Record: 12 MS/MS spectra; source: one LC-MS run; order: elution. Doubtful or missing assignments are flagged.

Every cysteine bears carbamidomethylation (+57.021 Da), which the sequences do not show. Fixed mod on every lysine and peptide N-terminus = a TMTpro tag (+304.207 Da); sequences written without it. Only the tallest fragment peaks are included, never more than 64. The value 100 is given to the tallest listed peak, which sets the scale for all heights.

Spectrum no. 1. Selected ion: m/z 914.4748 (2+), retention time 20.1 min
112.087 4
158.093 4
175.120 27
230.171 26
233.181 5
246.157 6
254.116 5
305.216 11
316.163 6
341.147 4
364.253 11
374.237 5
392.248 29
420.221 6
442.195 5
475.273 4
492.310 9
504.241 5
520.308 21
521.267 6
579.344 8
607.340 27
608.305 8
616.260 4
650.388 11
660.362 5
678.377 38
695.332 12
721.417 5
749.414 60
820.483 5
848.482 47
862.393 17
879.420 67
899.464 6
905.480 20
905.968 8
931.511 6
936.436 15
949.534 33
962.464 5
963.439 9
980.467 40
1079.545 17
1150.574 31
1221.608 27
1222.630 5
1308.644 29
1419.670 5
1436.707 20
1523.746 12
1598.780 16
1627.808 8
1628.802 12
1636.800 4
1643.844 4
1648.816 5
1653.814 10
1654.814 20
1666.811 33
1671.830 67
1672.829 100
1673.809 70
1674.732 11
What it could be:
1) SQSAAVTPSSSTSSAR, probability 99%
PTMs: only the fixed ones; Intensity explained: 58%
Peak annotations:
- 879.420: y9
- 749.414: b5
- 848.482: b6
- 980.467: y10
- 678.377: b4
- 949.534: b7
- 1150.574: y12
- 1308.644: y14
- 392.248: b1
- 175.120: y1
- 607.340: b3
- 1221.608: y13
- 520.308: b2
- 1436.707: y15
- 1079.545: y11
- 862.393: y9-NH3
- 695.332: y7
- 305.216: intact tag
- 364.253: a1
- 492.310: a2
- 963.439: y10-NH3
- 608.305: y6
- 579.344: a3
- 905.968: precursor-NH3++
- 246.157: y2
- 420.221: y4
- 316.163: y3-NH3
- 521.267: y5
- 660.362: b4-H2O
- 1419.670: y15-NH3
- 504.241: y5-NH3
- 820.483: a6
- 721.417: a5
- 962.464: y10-H2O
- 158.093: y1-NH3
- 112.087: imm(R-NH3)
- 1636.800: b15-NH3

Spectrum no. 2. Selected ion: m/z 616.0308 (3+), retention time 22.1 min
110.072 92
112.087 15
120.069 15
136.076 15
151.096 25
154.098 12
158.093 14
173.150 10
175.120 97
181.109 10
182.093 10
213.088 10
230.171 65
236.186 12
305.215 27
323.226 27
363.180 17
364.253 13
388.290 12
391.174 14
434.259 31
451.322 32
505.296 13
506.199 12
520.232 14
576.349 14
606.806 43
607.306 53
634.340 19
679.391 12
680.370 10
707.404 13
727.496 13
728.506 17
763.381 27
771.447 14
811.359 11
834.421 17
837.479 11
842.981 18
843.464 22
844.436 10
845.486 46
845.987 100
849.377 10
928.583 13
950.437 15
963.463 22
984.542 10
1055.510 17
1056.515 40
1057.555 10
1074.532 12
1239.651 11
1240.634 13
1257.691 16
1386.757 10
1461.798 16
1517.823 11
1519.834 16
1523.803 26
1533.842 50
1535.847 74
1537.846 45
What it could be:
1) EAEEAEKK, probability 90%
PTMs: only the fixed ones; Intensity explained: 12%
Peak annotations:
- 451.322: y1
- 434.259: b1
- 305.215: intact tag
- 763.381: b4
- 963.463: b6
- 634.340: b3
- 834.421: b5
- 505.296: b2

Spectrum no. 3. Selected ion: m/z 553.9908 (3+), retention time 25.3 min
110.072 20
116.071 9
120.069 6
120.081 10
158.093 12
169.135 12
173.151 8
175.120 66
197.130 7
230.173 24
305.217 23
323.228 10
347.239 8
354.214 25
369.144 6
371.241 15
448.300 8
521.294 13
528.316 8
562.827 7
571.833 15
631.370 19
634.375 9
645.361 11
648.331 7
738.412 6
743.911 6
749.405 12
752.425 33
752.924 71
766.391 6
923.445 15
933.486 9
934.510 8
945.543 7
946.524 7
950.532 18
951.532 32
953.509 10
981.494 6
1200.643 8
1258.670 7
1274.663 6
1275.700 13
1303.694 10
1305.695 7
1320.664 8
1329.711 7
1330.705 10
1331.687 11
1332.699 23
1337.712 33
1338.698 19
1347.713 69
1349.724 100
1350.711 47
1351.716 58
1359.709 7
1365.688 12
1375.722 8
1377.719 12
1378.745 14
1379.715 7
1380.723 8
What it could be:
1) KGTCSFPVR, probability 99%
PTMs: only the fixed ones; Intensity explained: 19%
Peak annotations:
- 175.120: y1
- 354.214: y3-NH3
- 305.217: intact tag
- 923.445: y8
- 371.241: y3
- 571.833: b5++
- 158.093: y1-NH3
- 645.361: b6++
- 120.081: imm(F)
- 528.316: b4++
- 448.300: b3++
- 562.827: b5-H2O++

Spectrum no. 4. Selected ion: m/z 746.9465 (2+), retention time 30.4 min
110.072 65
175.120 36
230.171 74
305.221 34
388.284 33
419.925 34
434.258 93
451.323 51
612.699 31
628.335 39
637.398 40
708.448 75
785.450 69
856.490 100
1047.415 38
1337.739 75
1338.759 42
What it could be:
1) EHTLAWK, probability 95%
PTMs: only the fixed ones; Intensity explained: 53%
Peak annotations:
- 856.490: b5
- 434.258: b1
- 708.448: y3
- 785.450: b4
- 110.072: imm(H)
- 451.323: y1
- 637.398: y2

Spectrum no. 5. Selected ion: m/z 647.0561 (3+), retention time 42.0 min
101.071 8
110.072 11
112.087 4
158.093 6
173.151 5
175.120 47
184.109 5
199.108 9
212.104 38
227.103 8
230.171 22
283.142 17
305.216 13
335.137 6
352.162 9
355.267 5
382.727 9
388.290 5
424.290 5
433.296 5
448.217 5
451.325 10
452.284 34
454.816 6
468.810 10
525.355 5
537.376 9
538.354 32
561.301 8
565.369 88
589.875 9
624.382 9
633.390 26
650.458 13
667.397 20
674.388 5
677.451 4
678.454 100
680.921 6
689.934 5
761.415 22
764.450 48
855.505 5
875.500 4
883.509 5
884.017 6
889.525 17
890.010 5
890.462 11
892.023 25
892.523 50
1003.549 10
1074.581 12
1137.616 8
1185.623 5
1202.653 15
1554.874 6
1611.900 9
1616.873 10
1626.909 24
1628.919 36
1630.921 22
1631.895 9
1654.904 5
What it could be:
1) KQALESILASDR, probability 99%
PTMs: only the fixed ones; Intensity explained: 25%
Peak annotations:
- 175.120: y1
- 633.390: b6++
- 761.415: y7
- 1202.653: y11
- 305.216: intact tag
- 1074.581: y10
- 890.462: y8
- 468.810: b3++
- 1003.549: y9
- 589.875: b5++
- 624.382: b6-H2O++
- 561.301: y5
- 101.071: imm(Q)
- 680.921: b7-H2O++
- 158.093: y1-NH3
- 424.290: b2-H2O++
- 689.934: b7++
- 525.355: b4++
- 448.217: y4
- 1185.623: y11-NH3
- 433.296: b2++
- 674.388: y6
- 112.087: imm(R-NH3)

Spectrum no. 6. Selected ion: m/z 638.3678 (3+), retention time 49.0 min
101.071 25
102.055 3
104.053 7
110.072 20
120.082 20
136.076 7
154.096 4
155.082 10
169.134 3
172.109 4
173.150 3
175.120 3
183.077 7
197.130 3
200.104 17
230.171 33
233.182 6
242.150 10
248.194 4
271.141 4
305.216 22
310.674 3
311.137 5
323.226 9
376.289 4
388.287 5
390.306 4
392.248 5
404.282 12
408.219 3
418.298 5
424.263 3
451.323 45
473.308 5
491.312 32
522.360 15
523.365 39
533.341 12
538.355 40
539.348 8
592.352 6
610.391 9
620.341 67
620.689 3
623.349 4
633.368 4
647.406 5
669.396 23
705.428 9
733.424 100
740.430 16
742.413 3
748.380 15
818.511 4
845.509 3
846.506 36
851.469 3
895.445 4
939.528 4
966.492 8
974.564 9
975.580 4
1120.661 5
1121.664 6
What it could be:
1) WELLQAQAMSK, probability 99%
PTMs: only the fixed ones; Intensity explained: 55%
Peak annotations:
- 733.424: b3
- 620.341: b2
- 451.323: y1
- 538.355: y2
- 846.506: b4
- 101.071: imm(Q)
- 669.396: y3
- 305.216: intact tag
- 200.104: int. QA
- 740.430: y4
- 242.150: int. LQ
- 705.428: a3
- 974.564: b5
- 104.053: imm(M)
- 592.352: a2
- 818.511: a4
- 271.141: int. AQA
- 172.109: int. QA-CO
- 939.528: y6
- 851.469: y5-NH3
- 102.055: imm(E)

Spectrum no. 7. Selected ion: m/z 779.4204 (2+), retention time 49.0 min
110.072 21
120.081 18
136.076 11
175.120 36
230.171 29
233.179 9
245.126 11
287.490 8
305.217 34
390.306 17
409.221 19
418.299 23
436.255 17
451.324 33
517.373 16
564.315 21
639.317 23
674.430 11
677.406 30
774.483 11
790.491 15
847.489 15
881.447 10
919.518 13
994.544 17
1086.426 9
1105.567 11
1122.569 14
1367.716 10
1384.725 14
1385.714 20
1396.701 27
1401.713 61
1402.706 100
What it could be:
1) MQLLETEFSR, probability 99%
PTMs: only the fixed ones; Intensity explained: 39%
Peak annotations:
- 175.120: y1
- 305.217: intact tag
- 677.406: b3
- 639.317: y5
- 564.315: b2
- 409.221: y3
- 120.081: imm(F)
- 436.255: b1
- 994.544: y8
- 790.491: b4
- 1122.569: y9
- 919.518: b5
- 1105.567: y9-NH3
- 245.126: y2-NH3
- 881.447: y7

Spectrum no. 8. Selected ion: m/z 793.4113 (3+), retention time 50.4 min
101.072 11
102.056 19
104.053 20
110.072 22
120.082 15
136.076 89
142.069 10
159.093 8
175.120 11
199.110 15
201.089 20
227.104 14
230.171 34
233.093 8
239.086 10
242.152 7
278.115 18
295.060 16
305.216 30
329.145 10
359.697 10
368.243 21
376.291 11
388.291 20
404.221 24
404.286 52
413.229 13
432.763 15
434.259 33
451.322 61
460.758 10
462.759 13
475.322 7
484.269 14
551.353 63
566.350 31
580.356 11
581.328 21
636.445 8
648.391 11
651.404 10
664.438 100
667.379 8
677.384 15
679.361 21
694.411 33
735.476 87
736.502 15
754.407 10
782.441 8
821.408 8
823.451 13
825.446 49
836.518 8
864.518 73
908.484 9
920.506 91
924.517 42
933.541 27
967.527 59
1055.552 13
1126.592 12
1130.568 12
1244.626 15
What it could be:
1) LTEMETMQSQLMAEK, probability 90%
PTMs: only the fixed ones; Intensity explained: 12%
Peak annotations:
- 451.322: y1
- 305.216: intact tag
- 104.053: imm(M)
- 102.056: imm(E)
- 580.356: y2
- 101.072: imm(Q)
- 648.391: b3
- 651.404: y3
- 908.484: b5
- 782.441: y4

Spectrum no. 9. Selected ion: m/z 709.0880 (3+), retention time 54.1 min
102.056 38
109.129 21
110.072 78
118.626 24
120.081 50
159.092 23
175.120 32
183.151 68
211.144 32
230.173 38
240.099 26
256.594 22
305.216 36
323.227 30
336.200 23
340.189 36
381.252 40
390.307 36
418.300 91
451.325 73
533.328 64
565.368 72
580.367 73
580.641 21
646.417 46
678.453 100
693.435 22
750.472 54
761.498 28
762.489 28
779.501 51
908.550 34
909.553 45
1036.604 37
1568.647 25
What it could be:
1) IFLTEQPLEGLEK, probability 99%
PTMs: only the fixed ones; Intensity explained: 60%
Peak annotations:
- 678.453: b3
- 418.300: b1
- 580.367: y2
- 451.325: y1
- 565.368: b2
- 183.151: int. PL-CO
- 750.472: y4
- 779.501: b4
- 120.081: imm(F)
- 102.056: imm(E)
- 1036.604: b6
- 340.189: int. PLE
- 305.216: intact tag
- 390.307: a1
- 908.550: b5
- 211.144: int. PL
- 761.498: b4-H2O

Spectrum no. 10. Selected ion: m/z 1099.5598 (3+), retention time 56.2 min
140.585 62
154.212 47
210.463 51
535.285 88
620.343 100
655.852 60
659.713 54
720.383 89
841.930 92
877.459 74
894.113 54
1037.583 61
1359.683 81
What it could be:
1) LHQGAEELGAEWGALAGAAQACGEAVAAAGR, probability 60%
2) something unlisted, probability 40%
Peak annotations:
- 620.343: b9++
- 841.930: b13++
- 720.383: b11++
- 535.285: b7++
- 877.459: b14++
- 655.852: b10++

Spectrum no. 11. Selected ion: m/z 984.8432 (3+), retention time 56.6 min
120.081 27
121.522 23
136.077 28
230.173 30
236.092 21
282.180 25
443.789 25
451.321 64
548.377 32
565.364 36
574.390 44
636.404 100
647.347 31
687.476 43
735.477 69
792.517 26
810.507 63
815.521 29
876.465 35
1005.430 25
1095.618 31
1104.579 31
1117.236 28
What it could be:
1) FLAVGSSEQTVDFYDLTQGTSLNR, probability 90%
PTMs: only the fixed ones; Intensity explained: 45%
Peak annotations:
- 636.404: b3
- 735.477: b4
- 565.364: b2
- 876.465: y8
- 1095.618: b8
- 647.347: y6
- 1104.579: y10
- 136.077: imm(Y)
- 120.081: imm(F)

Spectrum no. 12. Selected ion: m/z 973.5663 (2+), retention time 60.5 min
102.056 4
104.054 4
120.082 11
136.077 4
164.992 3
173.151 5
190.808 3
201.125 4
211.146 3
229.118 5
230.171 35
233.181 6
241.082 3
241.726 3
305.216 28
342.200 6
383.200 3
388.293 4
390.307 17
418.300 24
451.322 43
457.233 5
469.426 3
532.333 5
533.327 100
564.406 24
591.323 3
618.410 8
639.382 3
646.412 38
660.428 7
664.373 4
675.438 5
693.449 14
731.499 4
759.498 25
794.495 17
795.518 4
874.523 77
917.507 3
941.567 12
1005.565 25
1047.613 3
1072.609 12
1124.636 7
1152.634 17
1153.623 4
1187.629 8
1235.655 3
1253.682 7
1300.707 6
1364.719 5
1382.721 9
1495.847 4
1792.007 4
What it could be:
1) LDILDMFTEIK, probability 99%
PTMs: only the fixed ones; Intensity explained: 80%
Peak annotations:
- 533.327: b2
- 874.523: b5
- 451.322: y1
- 646.412: b3
- 305.216: intact tag
- 759.498: b4
- 1005.565: b6
- 418.300: b1
- 564.406: y2
- 1152.634: b7
- 794.495: y4
- 390.307: a1
- 693.449: y3
- 941.567: y5
- 1072.609: y6
- 120.082: imm(F)
- 1382.721: b9
- 1187.629: y7
- 1253.682: b8
- 1124.636: a7
- 1364.719: b9-H2O
- 457.233: int. DILD
- 675.438: y3-H2O
- 229.118: int. DI
- 731.499: a4
- 201.125: int. DI-CO
- 102.056: imm(E)
- 104.054: imm(M)

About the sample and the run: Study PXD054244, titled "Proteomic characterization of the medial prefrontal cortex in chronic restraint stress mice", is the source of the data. Species: Mus musculus. The sample: material: medial prefrontal cortex. The protease used was trypsin. Run on Orbitrap Fusion Lumos.